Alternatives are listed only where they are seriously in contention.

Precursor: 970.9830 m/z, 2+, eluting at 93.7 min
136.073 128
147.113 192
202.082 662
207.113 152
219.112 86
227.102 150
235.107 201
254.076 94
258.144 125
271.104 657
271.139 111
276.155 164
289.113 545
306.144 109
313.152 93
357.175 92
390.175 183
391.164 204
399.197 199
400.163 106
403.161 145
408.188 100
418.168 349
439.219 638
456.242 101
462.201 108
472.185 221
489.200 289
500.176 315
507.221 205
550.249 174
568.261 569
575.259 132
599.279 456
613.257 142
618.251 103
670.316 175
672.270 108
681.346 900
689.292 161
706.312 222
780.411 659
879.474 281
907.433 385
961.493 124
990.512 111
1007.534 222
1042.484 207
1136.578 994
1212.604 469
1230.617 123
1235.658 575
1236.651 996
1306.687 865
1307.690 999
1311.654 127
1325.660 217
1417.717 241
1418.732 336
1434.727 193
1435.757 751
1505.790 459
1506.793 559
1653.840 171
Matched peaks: {"y1": 147.113, "y2": 276.155, "y3": 439.219, "y4": 568.261, "y5": 681.346, "y6": 780.411, "y7": 879.474, "y8": 1007.534, "y9": 1136.578, "y10": 1235.658, "y11": 1306.687, "y12": 1434.727, "y13": 1505.790, "b2": 202.082, "b3": 289.113, "b5": 507.221, "b7": 706.312, "y2-H2O": 258.144, "y4-H2O": 550.249, "y8-NH3": 990.512, "y12-NH3": 1417.717, "b3-H2O": 271.104, "b4-H2O": 418.168, "b5-H2O": 489.200, "b6-NH3": 618.251, "b7-NH3": 689.292, "int(SF-CO)": 207.113, "int(FA)": 219.112, "int(SF)": 235.107, "int(AQA)": 271.139, "int(SFA)": 306.144, "int(VEQ)": 357.175, "int(VEQV)": 456.242, "Y immonium": 136.073, "y11 isotope": 1307.690, "y12-NH3 isotope": 1418.732, "y13 isotope": 1506.793}
Sequence: SNSFAQAVEQVVLEYEK
Estimated probability: 99%
PTMs: none
Chemical formula: C86H133N21O30
Precursor error: -0.7 ppm
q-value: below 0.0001
Protein's organism: Sordaria macrospora
Neutral mass: 1939.951 Da
Order not shown by the fragments: S1-N2

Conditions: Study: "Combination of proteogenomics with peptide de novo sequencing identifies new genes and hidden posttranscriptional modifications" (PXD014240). Taxonomy: Sordaria macrospora. The sample: strain: R19027 (wild type); genotype: wild type; genome: PRJNA391581; material: mycelium; time: 7 days; medium: BMM liquid medium; method: trypsin digestion, pH 8. Protease used: trypsin.